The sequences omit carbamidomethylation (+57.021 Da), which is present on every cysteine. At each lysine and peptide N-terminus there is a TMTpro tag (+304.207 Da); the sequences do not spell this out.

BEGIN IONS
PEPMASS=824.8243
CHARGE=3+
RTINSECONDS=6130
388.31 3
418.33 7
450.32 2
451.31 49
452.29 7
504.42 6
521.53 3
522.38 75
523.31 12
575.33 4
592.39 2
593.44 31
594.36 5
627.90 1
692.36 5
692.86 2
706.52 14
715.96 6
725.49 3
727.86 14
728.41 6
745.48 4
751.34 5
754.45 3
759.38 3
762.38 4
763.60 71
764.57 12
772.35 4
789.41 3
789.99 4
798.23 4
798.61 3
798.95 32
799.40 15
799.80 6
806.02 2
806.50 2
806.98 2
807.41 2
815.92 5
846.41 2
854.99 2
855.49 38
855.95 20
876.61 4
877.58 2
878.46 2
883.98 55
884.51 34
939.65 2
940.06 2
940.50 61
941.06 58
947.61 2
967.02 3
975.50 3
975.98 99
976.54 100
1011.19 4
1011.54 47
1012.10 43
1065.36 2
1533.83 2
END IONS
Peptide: LPPITIDAEEAAALGLAAK - 80% or LPPITLDAEEAAALGLAAK - 20%
These differ only by I and L, which have the same mass.
Neutral mass: 2471.451 Da
Ions assigned (best match): b1 at 418.33; y1 at 451.31; y1 iso1 at 452.29; y2-H2O at 504.42; y2 at 522.38; y2 iso1 at 523.31; y3-H2O at 575.33; y3 at 593.44; b10++ at 692.36; y4 at 706.52; b4 at 725.49; b11++ at 727.86; y5-H2O at 745.48; b12-H2O++ at 754.45; y5 or b12++ at 763.60; b13-H2O++ at 789.99; a5 at 798.61; b13++ at 798.95; b14++ at 855.49; y6 at 876.61; y6 iso1 at 877.58; b15++ at 883.98; b6 at 939.65; b16++ at 940.50; y7 at 947.61; b17++ at 976.54; b18++ at 1011.54; y13 at 1533.83

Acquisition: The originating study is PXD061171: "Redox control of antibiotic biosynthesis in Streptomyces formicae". Sample species: Streptomyces formicae. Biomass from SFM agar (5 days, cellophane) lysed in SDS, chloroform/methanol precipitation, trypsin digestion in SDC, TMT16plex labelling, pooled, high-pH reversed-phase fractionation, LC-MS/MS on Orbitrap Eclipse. The sample: material: whole-cell biomass; medium: SFM agar; time: 5 days growth. The sample was digested using trypsin. The measurements used Orbitrap Eclipse as the mass spectrometer and CID for fragmentation. MS2 resolution: low (0.5 m/z tolerance).